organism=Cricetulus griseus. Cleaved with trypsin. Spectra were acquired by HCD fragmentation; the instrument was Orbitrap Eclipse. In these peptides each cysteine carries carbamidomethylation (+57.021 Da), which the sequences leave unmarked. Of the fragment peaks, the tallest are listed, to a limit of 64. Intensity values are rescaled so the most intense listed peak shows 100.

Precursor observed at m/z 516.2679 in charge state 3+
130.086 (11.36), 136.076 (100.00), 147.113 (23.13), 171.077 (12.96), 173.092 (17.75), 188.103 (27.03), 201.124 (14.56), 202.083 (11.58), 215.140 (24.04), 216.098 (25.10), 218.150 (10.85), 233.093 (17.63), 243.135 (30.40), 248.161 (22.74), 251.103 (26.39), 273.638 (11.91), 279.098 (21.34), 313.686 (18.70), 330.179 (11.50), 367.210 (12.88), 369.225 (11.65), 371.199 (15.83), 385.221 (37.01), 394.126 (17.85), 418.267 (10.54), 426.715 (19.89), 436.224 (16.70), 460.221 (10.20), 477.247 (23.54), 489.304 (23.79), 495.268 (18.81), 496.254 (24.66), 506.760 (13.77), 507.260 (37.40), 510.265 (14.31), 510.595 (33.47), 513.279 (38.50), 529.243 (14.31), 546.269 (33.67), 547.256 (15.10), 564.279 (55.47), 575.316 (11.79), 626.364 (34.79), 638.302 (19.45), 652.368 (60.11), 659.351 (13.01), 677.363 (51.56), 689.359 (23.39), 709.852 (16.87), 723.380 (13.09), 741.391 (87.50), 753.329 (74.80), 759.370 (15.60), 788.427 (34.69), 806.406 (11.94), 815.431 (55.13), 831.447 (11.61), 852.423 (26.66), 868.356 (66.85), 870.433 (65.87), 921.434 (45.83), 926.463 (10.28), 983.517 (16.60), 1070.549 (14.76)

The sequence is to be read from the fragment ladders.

The precursor is at m/z 516.2679, its charge is 3+, and its neutral mass is 1545.782 Da.

y ions in order from the C-terminus, measured from water plus a proton (19.018):
y1 147.113: +128.095 = K
y2 248.161: +101.048 = T
y3 385.221: +137.060 = H
y4 513.279: +128.058 = Q
y5 626.364: +113.085 = L/I
y6 741.391: +115.027 = D
y7 870.433: +129.042 = E
y8 983.517: +113.084 = L/I
y9 1070.549: +87.032 = S
Remainder from the last y ion to MH+: 476.24 = residues not identified by this step

b series (read from the N-terminus; start 1.007, a proton):
b? 330.179: +329.172 = residues not identified by this step
b? 477.247: +147.068 = F
b? 564.279: +87.032 = S
b? 677.363: +113.084 = L/I
b? 806.406: +129.043 = E
b? 921.434: +115.028 = D

So far the sequence reads <329.172>FSLEDLQHTK, with masses in place of the unread parts. Each L may be isoleucine.

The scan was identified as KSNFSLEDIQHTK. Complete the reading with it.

KSN weighs 329.170, for the gap of 329.172.
The whole peptide comes to 1545.779 Da, against 1545.782 measured.

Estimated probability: 99%
What each peak is: 130.086 y1-NH3 | 147.113 y1 | 201.124 internal SL | 202.083 internal SN | 215.140 internal LE-CO | 243.135 internal LE | 248.161 y2 | 273.638 b5-H2O²⁺ | 313.686 y5²⁺ | 330.179 b3 | 367.210 y3-H2O | 371.199 y6²⁺ | 385.221 y3 | 426.715 y7-H2O²⁺ | 460.221 b4-NH3 | 477.247 b4 | 495.268 y4-H2O | 496.254 y4-NH3 | 510.265 parent-H2O³⁺ | 510.595 parent-NH3³⁺ | 513.279 y4 | 546.269 b5-H2O | 547.256 b5-NH3 | 564.279 b5 | 626.364 y5 | 659.351 b6-H2O | 677.363 b6 | 709.852 y12²⁺ | 723.380 y6-H2O | 741.391 y6 | 806.406 b7 | 852.423 y7-H2O | 870.433 y7 | 921.434 b8 | 983.517 y8 | 1070.549 y9
Probable co-eluting peptide: YDDMASAMK (2+, m/z 516.21): 279.098 b2 | 394.126 b3 | 436.224 y4 | 507.260 y5 | 638.302 y6 | 753.329 y7 | 868.356 y8